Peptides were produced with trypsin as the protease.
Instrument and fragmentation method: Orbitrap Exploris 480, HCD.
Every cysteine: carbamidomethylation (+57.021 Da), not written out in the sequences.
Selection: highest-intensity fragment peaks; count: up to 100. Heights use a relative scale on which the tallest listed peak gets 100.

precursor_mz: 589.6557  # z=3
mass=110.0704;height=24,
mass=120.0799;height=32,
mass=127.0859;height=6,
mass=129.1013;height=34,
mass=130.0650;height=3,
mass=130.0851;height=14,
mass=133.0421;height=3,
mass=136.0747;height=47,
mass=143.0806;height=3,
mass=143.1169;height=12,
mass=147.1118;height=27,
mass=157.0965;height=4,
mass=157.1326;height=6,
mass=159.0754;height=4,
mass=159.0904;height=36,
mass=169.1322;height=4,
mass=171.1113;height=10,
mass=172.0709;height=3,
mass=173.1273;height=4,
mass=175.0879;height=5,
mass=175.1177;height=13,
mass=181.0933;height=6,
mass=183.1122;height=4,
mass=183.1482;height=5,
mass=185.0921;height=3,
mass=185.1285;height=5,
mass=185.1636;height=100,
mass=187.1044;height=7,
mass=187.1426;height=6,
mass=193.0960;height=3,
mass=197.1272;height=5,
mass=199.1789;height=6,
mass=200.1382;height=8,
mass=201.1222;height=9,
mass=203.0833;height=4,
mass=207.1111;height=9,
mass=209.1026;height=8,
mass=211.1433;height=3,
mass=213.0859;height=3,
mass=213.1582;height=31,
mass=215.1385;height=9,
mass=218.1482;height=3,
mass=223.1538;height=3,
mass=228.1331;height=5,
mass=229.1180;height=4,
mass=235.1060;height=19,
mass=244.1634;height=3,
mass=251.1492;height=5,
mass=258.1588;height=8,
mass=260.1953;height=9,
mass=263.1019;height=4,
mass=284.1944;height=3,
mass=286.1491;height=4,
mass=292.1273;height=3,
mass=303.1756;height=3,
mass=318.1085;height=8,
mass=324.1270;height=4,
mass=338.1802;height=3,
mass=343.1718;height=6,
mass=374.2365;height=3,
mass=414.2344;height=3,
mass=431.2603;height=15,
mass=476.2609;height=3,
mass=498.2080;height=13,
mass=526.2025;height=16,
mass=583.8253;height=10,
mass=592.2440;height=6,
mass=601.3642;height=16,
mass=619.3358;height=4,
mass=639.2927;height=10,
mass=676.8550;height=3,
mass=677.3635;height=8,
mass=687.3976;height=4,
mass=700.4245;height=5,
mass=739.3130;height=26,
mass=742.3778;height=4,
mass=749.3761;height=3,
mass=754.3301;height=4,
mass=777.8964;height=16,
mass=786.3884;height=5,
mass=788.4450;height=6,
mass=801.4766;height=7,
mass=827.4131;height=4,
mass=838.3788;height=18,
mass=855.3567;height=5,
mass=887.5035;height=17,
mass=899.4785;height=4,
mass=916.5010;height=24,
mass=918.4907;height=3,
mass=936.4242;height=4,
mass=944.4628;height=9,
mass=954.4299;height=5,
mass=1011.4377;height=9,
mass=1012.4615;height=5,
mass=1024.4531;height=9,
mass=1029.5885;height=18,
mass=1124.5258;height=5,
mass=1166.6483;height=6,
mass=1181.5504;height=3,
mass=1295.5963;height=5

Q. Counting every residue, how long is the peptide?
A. It contains 17 residues.

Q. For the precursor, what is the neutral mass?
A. That works out to 1765.945 Da: (m/z − 1.00728) × 3.

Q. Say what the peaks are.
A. {"y1": 147.1118, "y2": 260.1953, "y3": 374.2365, "y4": 431.2603, "y6": 601.3642, "y7": 700.4245, "y8": 801.4766, "y9": 916.5010, "y10": 1029.5885, "y11": 1166.6483, "y11²⁺": 583.8253, "y13²⁺": 676.8550, "y14²⁺": 742.3778, "y15²⁺": 777.8964, "b2": 213.1582, "b3": 284.1944, "y1-H2O": 129.1013, "y1-NH3": 130.0851, "y4-NH3": 414.2344, "y9-NH3": 899.4785, "a2": 185.1636, "GIG internal": 228.1331, "AMD internal": 318.1085, "DAH internal": 324.1270, "immonium H": 110.0704}

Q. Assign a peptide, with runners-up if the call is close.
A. LVAMDAHIDTVGIGNIK - 99%

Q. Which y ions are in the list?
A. y1, y2, y3, y4, y6, y7, y8, y9, y10, y11, y13, y14 and y15.

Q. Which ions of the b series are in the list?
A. b2 and b3.